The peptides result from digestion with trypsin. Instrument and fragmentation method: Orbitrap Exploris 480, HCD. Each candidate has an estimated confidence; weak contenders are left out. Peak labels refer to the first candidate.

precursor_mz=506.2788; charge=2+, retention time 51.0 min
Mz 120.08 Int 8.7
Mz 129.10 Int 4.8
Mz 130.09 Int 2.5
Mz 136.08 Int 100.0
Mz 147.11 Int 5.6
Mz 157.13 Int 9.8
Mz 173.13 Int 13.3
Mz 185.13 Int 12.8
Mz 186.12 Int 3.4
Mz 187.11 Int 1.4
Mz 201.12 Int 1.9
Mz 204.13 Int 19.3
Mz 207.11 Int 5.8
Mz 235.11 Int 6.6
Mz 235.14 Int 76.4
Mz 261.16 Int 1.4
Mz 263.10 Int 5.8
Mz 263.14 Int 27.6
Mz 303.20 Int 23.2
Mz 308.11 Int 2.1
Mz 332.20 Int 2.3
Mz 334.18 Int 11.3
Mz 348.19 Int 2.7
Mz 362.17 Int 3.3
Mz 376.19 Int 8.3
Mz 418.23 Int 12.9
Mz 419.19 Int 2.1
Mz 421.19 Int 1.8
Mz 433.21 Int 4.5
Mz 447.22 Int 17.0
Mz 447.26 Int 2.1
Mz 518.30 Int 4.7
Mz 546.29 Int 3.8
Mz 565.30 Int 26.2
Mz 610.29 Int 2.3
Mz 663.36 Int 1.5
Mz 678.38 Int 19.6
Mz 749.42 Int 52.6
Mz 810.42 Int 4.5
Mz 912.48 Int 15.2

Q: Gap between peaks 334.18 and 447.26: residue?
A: Gap of 113.08 observed, consistent with residue mass 113.08 for leucine or isoleucine (L/I).

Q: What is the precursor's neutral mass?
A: 1010.543 Da, obtained as 2 × (m/z − 1.00728).

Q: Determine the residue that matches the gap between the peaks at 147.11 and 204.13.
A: With a residue mass of 57.02, glycine (G) matches the gap of 57.02.

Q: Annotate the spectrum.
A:
120.08  immonium F
129.10  y1-H2O
130.09  y1-NH3
136.08  immonium Y
147.11  y1
157.13  internal AI-CO
185.13  internal AI
186.12  y2-H2O
187.11  y2-NH3
204.13  y2
207.11  internal YA-CO
235.11  internal YA
235.14  a2
261.16  internal IF
263.10  internal FD
263.14  b2
303.20  y3
332.20  internal AIF
334.18  b3
348.19  internal YAI
362.17  internal FDV
376.19  internal IFD
418.23  y4
419.19  internal FDVG
447.22  internal AIFD
447.26  b4
565.30  y5
678.38  y6
749.42  y7
912.48  y8

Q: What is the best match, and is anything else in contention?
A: VYAIFDVGK (99%)

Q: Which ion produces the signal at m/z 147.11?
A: The ion at m/z 147.11 is y1, corresponding to the last residue (K), charge 1+.

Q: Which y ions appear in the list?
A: y1, y2, y3, y4, y5, y6, y7 and y8.

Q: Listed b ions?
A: b2, b3 and b4.